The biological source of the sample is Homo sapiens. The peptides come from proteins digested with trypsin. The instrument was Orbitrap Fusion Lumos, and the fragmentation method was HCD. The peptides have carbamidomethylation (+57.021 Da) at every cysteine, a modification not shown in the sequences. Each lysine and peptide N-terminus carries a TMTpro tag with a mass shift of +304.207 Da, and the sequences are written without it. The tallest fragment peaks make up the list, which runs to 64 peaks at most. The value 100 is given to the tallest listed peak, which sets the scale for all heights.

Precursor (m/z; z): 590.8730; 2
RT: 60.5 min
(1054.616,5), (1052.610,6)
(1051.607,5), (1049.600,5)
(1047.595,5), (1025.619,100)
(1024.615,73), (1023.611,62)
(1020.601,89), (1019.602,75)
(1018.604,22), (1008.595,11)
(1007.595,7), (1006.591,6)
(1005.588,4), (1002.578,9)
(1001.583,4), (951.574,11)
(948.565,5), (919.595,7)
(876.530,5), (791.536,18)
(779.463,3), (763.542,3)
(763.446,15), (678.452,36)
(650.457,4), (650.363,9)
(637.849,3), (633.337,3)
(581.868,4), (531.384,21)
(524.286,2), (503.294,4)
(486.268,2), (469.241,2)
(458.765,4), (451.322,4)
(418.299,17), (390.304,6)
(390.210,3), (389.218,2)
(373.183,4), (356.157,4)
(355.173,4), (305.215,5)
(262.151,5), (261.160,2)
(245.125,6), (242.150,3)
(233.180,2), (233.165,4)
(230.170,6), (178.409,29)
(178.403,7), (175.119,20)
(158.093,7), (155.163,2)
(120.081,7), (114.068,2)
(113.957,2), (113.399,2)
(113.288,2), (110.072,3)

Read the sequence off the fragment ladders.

The precursor sits at m/z 590.8730 with charge 2+, so the neutral mass is 1179.731 Da.

y ladder (C-terminus first), start = water + proton (19.018):
y1 175.119: +156.101 = R
y2 262.151: +87.032 = S
y3 390.210: +128.059 = Q
y4 503.294: +113.084 = L/I
y5 650.363: +147.069 = F
y6 763.446: +113.083 = L/I
From the final y ion to the whole peptide (MH+): 417.29 = L/I with the terminal +304.21

Stepping through the b ions from the N-terminus, beginning from a proton (1.007):
b1 418.299: +417.292 = L/I with the terminal +304.21
b2 531.384: +113.085 = L/I
b3 678.452: +147.068 = F
b4 791.536: +113.084 = L/I
b5 919.595: +128.059 = Q
Gap between the last b ion and the whole peptide (MH+, less water): 243.13 = a gap that fits R + S (order open)

We match the spectrum to LLFLQSR, calculated mass 1179.730 Da. The ladders do not distinguish L from I.

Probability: 0.99
Annotation:
m/z 120.08: F immonium
m/z 158.09: y1-NH3
m/z 175.12: y1
m/z 245.13: y2-NH3
m/z 262.15: y2
m/z 305.22: whole tag
m/z 373.18: y3-NH3
m/z 389.22: int FLQ
m/z 390.21: y3
m/z 390.30: a1
m/z 418.30: b1
m/z 486.27: y4-NH3
m/z 503.29: y4
m/z 531.38: b2
m/z 581.87: p-H2O^2+
m/z 633.34: y5-NH3
m/z 650.36: y5
m/z 650.46: a3
m/z 678.45: b3
m/z 763.45: y6
m/z 763.54: a4
m/z 791.54: b4
m/z 919.60: b5